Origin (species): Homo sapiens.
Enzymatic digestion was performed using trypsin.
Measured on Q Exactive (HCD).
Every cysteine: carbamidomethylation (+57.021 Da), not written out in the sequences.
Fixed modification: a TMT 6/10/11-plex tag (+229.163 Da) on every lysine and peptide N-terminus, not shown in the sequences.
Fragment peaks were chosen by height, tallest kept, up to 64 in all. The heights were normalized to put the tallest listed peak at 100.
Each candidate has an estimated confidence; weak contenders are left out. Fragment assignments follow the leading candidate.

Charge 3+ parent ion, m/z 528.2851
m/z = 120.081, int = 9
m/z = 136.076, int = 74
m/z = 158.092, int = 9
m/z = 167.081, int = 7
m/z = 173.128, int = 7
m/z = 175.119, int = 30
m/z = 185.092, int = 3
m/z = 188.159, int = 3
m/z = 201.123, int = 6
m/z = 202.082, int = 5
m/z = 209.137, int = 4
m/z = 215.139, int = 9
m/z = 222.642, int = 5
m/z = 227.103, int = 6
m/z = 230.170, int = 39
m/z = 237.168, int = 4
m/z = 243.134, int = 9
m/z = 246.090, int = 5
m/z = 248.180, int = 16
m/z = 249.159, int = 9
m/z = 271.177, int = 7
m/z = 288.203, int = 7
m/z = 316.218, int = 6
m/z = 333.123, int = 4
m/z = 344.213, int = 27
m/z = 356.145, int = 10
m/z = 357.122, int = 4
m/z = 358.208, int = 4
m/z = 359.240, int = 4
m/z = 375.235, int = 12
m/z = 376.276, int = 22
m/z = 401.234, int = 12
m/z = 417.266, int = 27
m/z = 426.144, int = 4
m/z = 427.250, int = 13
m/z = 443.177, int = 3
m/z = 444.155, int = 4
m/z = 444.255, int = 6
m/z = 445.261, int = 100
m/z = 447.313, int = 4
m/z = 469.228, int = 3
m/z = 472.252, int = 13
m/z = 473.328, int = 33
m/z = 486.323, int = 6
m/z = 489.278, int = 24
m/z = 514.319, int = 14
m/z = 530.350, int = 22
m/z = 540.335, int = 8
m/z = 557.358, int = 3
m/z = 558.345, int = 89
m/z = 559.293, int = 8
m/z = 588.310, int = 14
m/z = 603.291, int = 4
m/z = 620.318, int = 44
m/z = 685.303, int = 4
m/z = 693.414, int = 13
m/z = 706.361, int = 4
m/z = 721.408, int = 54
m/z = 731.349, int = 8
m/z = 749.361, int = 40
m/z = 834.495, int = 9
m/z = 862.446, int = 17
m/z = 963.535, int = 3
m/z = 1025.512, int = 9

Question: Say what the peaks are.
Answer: [(136.08, "Imm-Y"), (158.09, "y1-NH3"), (173.13, "internal SL-CO"), (175.12, "y1"), (201.12, "internal SL"), (202.08, "internal NS"), (215.14, "internal TL"), (230.17, "tag ion"), (243.13, "internal LQ[Deamidated]"), (246.09, "internal MN"), (271.18, "y2-NH3"), (288.20, "y2"), (316.22, "a1"), (333.12, "internal MNS"), (344.21, "b1"), (358.21, "y3-NH3"), (375.24, "y3"), (417.27, "a2"), (427.25, "b2-H2O"), (445.26, "b2"), (472.25, "y4-NH3"), (489.28, "y4"), (530.35, "a3"), (540.34, "b3-H2O"), (558.35, "b3"), (603.29, "y5-NH3"), (620.32, "y5"), (693.41, "a4"), (721.41, "b4"), (731.35, "y6-H2O"), (749.36, "y6"), (834.50, "b5"), (862.45, "y7"), (963.54, "b6"), (1025.51, "y8")]

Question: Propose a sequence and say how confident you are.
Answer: NTLYLQ[Deamidated]MNSLR
Probability correct: 0.99

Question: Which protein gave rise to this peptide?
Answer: Immunoglobulin heavy variable 3-30-5 (IGHV3-30-5, P0DP03), residues 96 to 106 (other genes whose proteins hold it: 6).

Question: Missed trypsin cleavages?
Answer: The peptide contains none.

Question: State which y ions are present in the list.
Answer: y1, y2, y3, y4, y5, y6, y7 and y8.